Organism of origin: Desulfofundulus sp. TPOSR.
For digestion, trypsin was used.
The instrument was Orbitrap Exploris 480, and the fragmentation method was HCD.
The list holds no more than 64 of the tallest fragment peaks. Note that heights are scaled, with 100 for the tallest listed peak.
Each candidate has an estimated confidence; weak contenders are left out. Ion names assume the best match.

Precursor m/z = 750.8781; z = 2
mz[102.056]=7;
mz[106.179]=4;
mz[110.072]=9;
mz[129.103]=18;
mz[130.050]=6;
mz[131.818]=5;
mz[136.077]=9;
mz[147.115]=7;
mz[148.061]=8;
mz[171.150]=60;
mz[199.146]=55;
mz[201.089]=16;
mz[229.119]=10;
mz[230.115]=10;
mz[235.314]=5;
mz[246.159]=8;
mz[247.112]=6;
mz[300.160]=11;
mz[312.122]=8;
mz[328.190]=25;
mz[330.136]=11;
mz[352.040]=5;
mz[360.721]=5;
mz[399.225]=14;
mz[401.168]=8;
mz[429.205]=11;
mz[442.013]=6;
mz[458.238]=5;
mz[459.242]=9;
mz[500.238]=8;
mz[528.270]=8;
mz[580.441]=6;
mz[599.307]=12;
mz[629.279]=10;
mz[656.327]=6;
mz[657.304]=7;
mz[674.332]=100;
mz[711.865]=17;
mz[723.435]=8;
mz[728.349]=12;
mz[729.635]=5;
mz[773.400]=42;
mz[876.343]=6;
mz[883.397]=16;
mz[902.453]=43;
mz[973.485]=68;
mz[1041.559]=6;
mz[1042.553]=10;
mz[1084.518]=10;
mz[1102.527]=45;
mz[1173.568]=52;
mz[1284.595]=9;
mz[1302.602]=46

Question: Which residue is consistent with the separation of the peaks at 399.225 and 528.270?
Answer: The distance between the peaks is 129.045, which fits the residue mass of glutamate (E), 129.043.

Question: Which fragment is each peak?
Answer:
148.06 → y1 +E
674.33 → y6
773.40 → y7 +V
902.45 → y8 +E
973.49 → y9 +A
1102.53 → y10 +E
1173.57 → y11 +A
1302.60 → y12 +E
199.15 → b2 +VV
328.19 → b3 +E
399.23 → b4 +A
528.27 → b5 +E
599.31 → b6 +A
728.35 → b7 +E
130.05 → y1-H2O
201.09 → y2-H2O
656.33 → y6-H2O
657.30 → y6-NH3
1084.52 → y10-H2O
1284.60 → y12-H2O
171.15 → a2
229.12 → int. VE
300.16 → int. VEA
401.17 → int. EAEA
102.06 → immonium E

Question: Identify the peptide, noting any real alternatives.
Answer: VVEAEAEVPRAMAE 0.99

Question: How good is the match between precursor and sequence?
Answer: The expected m/z is 750.8718, making the error +8.4 ppm.

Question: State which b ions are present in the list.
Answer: b2, b3, b4, b5, b6 and b7.

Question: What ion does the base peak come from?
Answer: The ion y6 accounts for m/z 674.332: the last 6 residues (PRAMAE), charge 1+.

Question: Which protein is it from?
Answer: Flotillin-like protein FloA (floA, A0A6N7IP33, Desulfofundulus thermobenzoicus), residues 277 to 290; the same sequence is also encoded elsewhere (other genes: 1).